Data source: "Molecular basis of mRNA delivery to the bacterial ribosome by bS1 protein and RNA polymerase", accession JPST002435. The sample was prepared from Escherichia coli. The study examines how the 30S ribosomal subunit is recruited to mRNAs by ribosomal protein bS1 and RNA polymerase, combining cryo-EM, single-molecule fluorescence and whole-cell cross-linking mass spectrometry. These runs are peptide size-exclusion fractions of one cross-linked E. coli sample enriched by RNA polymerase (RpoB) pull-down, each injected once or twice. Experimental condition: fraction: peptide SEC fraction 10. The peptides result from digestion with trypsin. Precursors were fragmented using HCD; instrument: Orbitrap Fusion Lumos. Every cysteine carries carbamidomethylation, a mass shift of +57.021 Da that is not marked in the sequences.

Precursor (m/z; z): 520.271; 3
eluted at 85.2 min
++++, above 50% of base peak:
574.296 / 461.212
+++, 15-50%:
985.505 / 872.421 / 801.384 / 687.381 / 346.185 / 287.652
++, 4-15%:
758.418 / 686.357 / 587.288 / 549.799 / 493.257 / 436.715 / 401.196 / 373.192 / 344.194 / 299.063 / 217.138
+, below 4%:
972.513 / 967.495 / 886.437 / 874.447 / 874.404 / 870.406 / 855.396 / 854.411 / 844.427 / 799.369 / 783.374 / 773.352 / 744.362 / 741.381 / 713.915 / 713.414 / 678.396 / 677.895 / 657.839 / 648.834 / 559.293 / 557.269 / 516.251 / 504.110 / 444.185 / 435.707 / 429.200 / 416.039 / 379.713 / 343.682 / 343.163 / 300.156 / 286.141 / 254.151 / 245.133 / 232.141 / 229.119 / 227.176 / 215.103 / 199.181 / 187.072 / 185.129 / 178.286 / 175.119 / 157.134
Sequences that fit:
* MLQE[+14.0157]AVDALLDNGR (probable, 90%)
Mods: methylation on E4 | Elemental formula: C65H111N19O23S | Calculated mass: 1557.7821 Da | Explained intensity: 84% | Backbone bonds with an ion: 12 of 13 | Protein's organism: Escherichia coli | Stretches of unproven order: M1-L2
Identified fragments: 157.134 [internal-AL-CO], 175.119 [y1], 185.129 [internal-AL], 187.072 [internal-DA], 199.181 [internal-LL-CO], 215.103 [internal-E[+14.0157]A], 217.138 [a2], 227.176 [internal-LL], 229.119 [internal-LD], 232.141 [y2], 245.133 [b2], 286.141 [internal-AVD], 287.652 [y5++], 300.156 [internal-DAL], 343.163 [internal-QE[+14.0157]A], 344.194 [y6++], 346.185 [y3], 373.192 [b3], 379.713 [y7++], 429.200 [internal-E[+14.0157]AVD], 444.185 [y4-NH3], 461.212 [y4], 516.251 [b4], 557.269 [y5-NH3], 559.293 [a5], 574.296 [y5], 587.288 [b5], 648.834 [y12-H2O++], 657.839 [y12++], 686.357 [b6], 687.381 [y6], 758.418 [y7], 783.374 [b7-H2O], 801.384 [b7], 844.427 [a8], 854.411 [b8-H2O], 855.396 [b8-NH3], 872.421 [b8], 967.495 [b9-H2O], 972.513 [y9], 985.505 [b9]